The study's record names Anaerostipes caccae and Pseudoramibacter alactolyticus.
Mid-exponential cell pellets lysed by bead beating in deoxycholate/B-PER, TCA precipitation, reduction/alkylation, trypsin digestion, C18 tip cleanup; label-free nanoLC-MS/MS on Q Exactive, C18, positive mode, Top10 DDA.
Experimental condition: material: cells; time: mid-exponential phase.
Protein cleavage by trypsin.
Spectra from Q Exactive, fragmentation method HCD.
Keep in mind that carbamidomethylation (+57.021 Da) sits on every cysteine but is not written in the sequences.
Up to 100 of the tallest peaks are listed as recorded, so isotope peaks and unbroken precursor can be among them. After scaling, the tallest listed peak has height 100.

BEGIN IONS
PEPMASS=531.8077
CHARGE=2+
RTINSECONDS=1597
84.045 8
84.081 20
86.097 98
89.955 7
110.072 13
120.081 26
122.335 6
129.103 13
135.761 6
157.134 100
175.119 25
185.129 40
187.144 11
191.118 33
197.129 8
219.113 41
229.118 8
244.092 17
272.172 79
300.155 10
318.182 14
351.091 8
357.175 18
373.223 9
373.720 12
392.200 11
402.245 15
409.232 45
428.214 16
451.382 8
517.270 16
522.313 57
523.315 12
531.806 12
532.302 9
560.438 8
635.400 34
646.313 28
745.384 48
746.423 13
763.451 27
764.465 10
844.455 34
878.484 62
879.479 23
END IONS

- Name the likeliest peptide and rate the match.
  ALDQLLHPR
Confidence: 99%
Other possibilities: none

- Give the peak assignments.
  84.045: immonium Q-NH3 | 86.097: immonium L/I | 110.072: immonium H | 157.134: a2 | 175.119: y1 | 185.129: b2 | 229.118: LD internal | 244.092: DQ internal | 272.172: y2 | 300.155: b3 | 357.175: LDQ internal | 373.720: y6-NH3++ | 392.200: y3-NH3 | 409.232: y3 | 428.214: b4 | 522.313: y4 | 523.315: y4 M+1 | 531.806: precursor++ | 635.400: y5 | 763.451: y6 | 878.484: y7
Probably co-isolated: AFVVEDGGLR, 2+, precursor 531.78. Ions: 219.113: b2 | 318.182: b3 | 402.245: y4 | 517.270: y5 | 646.313: y6 | 745.384: y7 | 844.455: y8